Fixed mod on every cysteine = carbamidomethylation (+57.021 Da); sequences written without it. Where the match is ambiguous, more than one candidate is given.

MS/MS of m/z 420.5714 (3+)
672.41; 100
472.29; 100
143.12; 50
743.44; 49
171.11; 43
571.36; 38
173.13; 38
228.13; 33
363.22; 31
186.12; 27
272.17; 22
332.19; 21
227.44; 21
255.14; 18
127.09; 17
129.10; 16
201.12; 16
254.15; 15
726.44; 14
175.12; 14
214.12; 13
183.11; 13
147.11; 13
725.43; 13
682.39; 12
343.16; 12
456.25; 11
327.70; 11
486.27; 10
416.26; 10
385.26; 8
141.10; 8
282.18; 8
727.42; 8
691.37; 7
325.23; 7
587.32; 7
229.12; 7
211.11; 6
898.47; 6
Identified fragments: 228.13 is b2 | 332.19 is y3 | 129.10 is y1-18 | 147.11 is y1 | 456.25 is b4 | 486.27 is y4-17 | 691.37 is y6 | 587.32 is y5-17 | 211.11 is b2-17
ID: INVELSTK[+43.0058]GQK, 40%
Measured neutral mass: 1258.692 Da

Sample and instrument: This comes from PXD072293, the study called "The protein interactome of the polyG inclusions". The sample is from Homo sapiens. Experimental condition: strain: HEK293T; material: cells; genotype: nuclear polyG-EGFP overexpression; treatment: transfection with polyG-EGFP plasmid; time: 48 hours post transfection; extract: purified sarcosyl-insoluble inclusion fraction. The protease here was trypsin. Recorded with HCD fragmentation (instrument: timsTOF Pro).